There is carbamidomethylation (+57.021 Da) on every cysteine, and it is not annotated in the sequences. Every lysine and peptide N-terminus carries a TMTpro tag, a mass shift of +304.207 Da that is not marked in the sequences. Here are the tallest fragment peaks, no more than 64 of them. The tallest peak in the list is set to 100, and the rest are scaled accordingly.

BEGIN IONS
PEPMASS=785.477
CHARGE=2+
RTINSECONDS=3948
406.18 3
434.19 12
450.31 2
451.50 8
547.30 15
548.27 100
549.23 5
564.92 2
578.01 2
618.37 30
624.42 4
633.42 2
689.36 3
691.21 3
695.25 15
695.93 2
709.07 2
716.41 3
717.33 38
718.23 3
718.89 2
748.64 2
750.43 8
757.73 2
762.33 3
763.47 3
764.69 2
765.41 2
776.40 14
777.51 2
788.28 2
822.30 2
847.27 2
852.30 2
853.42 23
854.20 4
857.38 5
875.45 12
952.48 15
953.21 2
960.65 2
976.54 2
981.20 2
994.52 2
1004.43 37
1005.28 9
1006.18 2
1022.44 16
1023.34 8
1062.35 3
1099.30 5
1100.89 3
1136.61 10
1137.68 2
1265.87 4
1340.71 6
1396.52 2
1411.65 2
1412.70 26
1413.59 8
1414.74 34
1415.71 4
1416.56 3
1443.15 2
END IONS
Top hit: ELAVASFPK - 99%
Modified residues: only the fixed ones; Molecular formula: C61[13C]14H122N12[15N]4O19; Explained intensity: 69%; Bond coverage: 7 of 8; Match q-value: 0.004; Protein: Cytochrome c oxidase subunit 7A2, mitochondrial (COX7A2, P14406); Protein positions: 72-80; Precursor neutral mass: 1568.939 Da; Cleavage: one end was not made by the enzyme; Order not fixed by the main ion series: P8-K9
Peak assignments: 548.27 y2, 695.25 y3, 853.42 y5, 952.48 y6, 1136.61 y8, 434.19 b1, 547.30 b2, 618.37 b3, 717.33 b4, 788.28 b5, 875.45 b6, 1022.44 b7, 765.41 y4-NH3, 857.38 b6-H2O, 1004.43 b7-H2O, 406.18 a1, 689.36 a4, 994.52 a7, 776.40 parent-H2O++, 549.23 y2 isotope, 718.23 b4 isotope, 1005.28 b7-H2O isotope, 1023.34 b7 isotope, 1137.68 y8 isotope

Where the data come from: Taxonomy: Homo sapiens. Proteins were cut into peptides with trypsin. Mass spectrometer Orbitrap Fusion Lumos, fragmentation CID. The fragment scans are low resolution (about ±0.5 m/z).